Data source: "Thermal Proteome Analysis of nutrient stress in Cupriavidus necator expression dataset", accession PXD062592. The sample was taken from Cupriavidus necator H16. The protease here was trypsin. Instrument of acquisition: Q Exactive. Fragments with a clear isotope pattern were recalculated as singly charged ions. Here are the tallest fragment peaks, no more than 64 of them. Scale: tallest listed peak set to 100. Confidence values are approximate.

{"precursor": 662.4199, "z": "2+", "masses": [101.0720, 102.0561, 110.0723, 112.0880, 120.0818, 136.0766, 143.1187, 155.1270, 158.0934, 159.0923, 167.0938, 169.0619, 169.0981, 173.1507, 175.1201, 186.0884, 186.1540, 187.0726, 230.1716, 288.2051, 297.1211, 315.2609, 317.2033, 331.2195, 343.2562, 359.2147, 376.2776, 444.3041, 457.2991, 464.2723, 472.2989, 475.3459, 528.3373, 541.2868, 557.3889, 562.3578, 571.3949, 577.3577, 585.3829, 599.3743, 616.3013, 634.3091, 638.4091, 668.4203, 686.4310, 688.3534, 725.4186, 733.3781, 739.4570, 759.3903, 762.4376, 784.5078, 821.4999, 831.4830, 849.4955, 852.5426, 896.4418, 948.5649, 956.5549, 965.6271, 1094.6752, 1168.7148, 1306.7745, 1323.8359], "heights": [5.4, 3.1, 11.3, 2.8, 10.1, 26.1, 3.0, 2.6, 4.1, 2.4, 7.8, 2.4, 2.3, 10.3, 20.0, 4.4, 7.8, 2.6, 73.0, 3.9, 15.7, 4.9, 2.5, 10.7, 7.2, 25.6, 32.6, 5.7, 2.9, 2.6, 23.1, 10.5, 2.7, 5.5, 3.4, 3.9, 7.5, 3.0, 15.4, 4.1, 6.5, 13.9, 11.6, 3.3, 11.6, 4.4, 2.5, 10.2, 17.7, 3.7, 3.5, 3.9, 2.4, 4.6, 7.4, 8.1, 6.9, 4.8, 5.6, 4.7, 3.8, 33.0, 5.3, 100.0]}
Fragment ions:
  102.0561 imm. E
  136.0766 imm. Y
  230.1716 cleaved tag
  331.2195 a1
  359.2147 b1
  376.2776 y1
  444.3041 a2
  472.2989 b2
  475.3459 y2
  557.3889 a3
  585.3829 b3
  638.4091 y3
  668.4203 b4-H2O
  686.4310 b4
  739.4570 y4
  821.4999 a5
  831.4830 b5-H2O
  849.4955 b5
  852.5426 y5
  948.5649 b6
  965.6271 y6
  1323.8359 precursor
Sequence: [+229.1629]-ELITYVK[+229.1629]
Certainty: very high, 99%
Calculated monoisotopic mass: 1322.8215 Da
Error: +2.8 ppm
Cleavages seen: 6 of 6
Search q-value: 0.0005
Taxon: Cupriavidus necator
Residues whose order the peaks leave open: none